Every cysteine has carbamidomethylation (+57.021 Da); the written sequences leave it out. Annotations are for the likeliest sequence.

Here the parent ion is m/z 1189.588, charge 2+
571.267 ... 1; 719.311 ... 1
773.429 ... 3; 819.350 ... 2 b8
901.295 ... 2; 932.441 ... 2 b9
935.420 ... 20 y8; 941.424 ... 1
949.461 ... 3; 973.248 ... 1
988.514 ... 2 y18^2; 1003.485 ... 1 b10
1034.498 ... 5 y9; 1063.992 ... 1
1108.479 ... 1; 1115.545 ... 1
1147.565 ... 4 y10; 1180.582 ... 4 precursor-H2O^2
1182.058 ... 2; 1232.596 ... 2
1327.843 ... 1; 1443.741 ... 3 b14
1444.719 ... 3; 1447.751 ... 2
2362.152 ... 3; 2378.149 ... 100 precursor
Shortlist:
1. ESDAPFATIADIIVPAQDFDSR, 90%
Modifications: none
Chemical formula: C105H160N26O37
Bonds covered: 7 of 21
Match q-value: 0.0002
Precursor neutral mass: 2377.161 Da

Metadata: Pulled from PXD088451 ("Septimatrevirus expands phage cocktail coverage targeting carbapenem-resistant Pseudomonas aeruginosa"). Cleaved with trypsin. Acquisition was done on timsTOF HT.